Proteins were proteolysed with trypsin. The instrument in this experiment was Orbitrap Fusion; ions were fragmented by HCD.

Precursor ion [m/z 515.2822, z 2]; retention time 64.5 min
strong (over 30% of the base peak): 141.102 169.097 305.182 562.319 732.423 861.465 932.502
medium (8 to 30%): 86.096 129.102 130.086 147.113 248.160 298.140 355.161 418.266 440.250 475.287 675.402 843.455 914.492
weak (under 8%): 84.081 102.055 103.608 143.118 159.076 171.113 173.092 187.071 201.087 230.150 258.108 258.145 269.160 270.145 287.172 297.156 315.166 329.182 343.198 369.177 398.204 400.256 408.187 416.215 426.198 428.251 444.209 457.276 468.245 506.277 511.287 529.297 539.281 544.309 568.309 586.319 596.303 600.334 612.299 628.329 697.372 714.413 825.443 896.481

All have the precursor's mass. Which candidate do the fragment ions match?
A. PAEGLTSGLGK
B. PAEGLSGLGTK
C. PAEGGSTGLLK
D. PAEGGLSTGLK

The answer is PAEGLSGLGTK, option B. b and y ions matched to peaks: 10 for A, 15 for B, 8 for C and 10 for D.

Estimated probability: 99%
Labelled peaks: a2 (141.102), b2 (169.097), y10 (932.502), y9 (861.465), y8 (732.423), y6 (562.319), y3 (305.182), y5 (475.287), b3 (298.140), y9-H2O (843.455), y1 (147.113), y4 (418.266), y1-H2O (129.102), b4 (355.161), y7 (675.402), a5 (440.250), immonium L/I (86.096), y2 (248.160), y1-NH3 (130.086), y10-H2O (914.492), immonium K-NH3 (84.081), AEG internal (258.108), y8-H2O (714.413), y6-H2O (544.309), AE internal (201.087), y3-H2O (287.172), prec-H2O^2+ (506.277), y4-H2O (400.256), a3 (270.145), GLSG internal (315.166), GLS internal (258.145), y5-H2O (457.276), y2-H2O (230.150), EG internal (187.071), b7 (612.299), AE-CO internal (173.092), b5 (468.245), immonium E (102.055), GL internal (171.113), GL-CO internal (143.118), GT internal (159.076), GLGT internal (329.182)